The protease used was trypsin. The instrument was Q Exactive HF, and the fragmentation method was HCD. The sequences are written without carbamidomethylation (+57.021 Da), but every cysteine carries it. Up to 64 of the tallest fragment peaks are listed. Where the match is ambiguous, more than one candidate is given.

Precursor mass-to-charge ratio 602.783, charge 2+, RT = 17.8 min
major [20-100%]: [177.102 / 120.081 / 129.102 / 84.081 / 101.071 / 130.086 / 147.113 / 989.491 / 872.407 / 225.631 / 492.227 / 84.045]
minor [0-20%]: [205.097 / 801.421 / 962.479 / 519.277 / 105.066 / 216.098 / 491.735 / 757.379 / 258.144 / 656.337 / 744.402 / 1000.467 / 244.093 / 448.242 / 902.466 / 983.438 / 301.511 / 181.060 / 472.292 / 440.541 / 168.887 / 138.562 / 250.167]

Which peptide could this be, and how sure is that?
GFQDTHATAEK
Confidence: confident
Alternative assignments: none in contention

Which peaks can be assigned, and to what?
177.102 [a2], 120.081 [Imm-F], 129.102 [y1-H2O], 84.081 [Imm-K-NH3], 101.071 [Imm-Q], 130.086 [y1-NH3], 147.113 [y1], 872.407 [y8], 492.227 [y9-NH3^2], 84.045 [Imm-E-H2O], 205.097 [b2], 519.277 [y5], 216.098 [internal QD-CO], 491.735 [y9-H2O^2], 757.379 [y7], 258.144 [y2-H2O], 656.337 [y6], 1000.467 [y9], 244.093 [internal QD], 448.242 [y4], 983.438 [y9-NH3]

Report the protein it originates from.
Arginine biosynthesis bifunctional protein ArgJ (argJ, A0ABY6I592), residues 82 to 92.

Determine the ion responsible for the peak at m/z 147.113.
Assignment for m/z 147.113: y1, i.e. the last residue (K), charge 1+.

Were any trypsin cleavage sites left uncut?
Zero.